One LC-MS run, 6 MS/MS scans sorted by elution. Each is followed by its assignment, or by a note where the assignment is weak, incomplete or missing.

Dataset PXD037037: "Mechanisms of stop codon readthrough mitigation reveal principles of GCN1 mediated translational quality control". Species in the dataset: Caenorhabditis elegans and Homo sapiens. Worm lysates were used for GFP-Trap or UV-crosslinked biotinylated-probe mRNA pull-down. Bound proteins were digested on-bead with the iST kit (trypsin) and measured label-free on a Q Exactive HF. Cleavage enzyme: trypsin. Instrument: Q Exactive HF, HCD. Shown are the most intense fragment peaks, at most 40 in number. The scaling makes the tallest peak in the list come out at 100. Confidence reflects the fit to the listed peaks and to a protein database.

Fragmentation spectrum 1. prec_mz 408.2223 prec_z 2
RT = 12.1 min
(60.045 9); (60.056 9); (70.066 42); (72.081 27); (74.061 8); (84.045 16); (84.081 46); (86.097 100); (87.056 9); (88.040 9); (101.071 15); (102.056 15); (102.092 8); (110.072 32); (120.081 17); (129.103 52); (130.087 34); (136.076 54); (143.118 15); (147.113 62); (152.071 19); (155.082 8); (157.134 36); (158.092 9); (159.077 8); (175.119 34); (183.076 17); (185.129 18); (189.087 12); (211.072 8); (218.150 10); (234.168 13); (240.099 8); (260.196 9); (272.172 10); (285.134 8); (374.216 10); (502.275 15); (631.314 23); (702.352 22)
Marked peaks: imm. E-H2O 84.045 | imm. L/I 86.097 | imm. Q 101.071 | imm. E 102.056 | a2+ 157.134 | y1-NH3+ 158.092 | y1+ 175.119 | b2+ 185.129 | y3+ 374.216 | y4+ 502.275 | y5+ 631.314 | y6+ 702.352
Sequence: LAEQAQR - 0.90
Backbone bonds with an ion: 5 of 6
Residues whose order the peaks leave open: A5-Q6

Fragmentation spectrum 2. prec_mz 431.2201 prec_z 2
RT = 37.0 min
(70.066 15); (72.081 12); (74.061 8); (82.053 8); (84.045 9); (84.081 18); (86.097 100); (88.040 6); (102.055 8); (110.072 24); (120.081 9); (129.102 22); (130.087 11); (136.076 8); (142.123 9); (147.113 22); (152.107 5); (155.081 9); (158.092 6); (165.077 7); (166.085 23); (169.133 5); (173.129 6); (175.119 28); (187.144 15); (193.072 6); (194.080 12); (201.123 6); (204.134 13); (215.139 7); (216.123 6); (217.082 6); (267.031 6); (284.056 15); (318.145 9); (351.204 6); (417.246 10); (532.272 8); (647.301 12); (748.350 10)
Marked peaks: imm. T 74.061 | imm. E-H2O 84.045 | imm. L/I 86.097 | imm. D 88.040 | imm. E 102.055 | y1-NH3+ 158.092 | y1+ 175.119 | a2+ 187.144 | b2+ 215.139 | y3+ 417.246 | y4+ 532.272 | y5+ 647.301 | y6+ 748.350
Sequence: LTDDLER - 0.45 or ITDDLER - 0.45
Leucine and isoleucine cannot be told apart here.

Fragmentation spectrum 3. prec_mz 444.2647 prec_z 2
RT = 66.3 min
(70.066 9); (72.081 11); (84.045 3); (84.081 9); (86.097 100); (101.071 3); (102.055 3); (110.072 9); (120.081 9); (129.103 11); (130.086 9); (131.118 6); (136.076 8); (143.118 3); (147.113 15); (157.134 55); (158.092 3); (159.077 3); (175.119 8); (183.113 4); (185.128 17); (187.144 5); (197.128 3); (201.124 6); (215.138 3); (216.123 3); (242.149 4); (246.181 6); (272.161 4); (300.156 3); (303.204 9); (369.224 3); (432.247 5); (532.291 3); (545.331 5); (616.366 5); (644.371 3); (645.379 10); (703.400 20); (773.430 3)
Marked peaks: imm. V 72.081 | imm. E-H2O 84.045 | imm. K-NH3 84.081 | imm. L/I 86.097 | imm. E 102.055 | y1-H2O+ 129.103 | y1-NH3+ 130.086 | y1+ 147.113 | a2+ 157.134 | internal SA 159.077 | internal LS-H2O 183.113 | b2+ 185.128 | internal LS 201.124 | y2+ 246.181 | b3+ 272.161 | internal LEG 300.156 | y3+ 303.204 | y4+ 432.247 | y5+ 545.331 | y6+ 616.366 | y7+ 703.400
Sequence: ALSALEGVK - 0.99
Backbone bonds with an ion: 7 of 8
Residues whose order the peaks leave open: A1-L2

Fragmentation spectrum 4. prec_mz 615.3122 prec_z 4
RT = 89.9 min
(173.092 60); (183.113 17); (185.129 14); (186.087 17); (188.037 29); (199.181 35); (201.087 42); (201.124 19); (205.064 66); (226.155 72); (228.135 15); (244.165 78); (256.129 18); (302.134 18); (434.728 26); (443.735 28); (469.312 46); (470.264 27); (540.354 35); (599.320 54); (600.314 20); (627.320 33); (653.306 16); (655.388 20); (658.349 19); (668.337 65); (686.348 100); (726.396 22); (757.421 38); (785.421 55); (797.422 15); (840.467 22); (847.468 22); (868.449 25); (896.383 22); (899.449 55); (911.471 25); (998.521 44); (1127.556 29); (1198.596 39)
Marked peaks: no ion series assigned
Sequence: no reliable match

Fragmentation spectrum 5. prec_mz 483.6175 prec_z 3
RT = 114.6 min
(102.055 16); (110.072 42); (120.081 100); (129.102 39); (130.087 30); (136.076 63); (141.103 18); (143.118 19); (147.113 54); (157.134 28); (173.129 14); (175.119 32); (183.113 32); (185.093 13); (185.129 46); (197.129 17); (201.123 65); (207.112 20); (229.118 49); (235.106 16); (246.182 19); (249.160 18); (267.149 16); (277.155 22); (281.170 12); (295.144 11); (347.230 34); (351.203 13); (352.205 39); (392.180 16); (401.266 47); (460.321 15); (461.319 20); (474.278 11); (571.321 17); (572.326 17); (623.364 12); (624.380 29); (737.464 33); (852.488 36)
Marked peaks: no ion series assigned
Sequence: no confident match

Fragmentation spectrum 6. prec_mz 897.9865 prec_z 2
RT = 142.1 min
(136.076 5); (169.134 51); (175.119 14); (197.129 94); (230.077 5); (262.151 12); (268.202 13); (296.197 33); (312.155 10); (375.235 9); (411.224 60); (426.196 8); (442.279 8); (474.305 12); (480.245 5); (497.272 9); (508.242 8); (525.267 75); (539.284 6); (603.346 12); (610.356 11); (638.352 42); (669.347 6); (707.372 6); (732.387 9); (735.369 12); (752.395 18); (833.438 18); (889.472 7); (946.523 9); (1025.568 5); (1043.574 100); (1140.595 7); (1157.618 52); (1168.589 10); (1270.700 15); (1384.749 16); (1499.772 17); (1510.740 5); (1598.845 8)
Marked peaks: no ion series assigned
Sequence: no confident match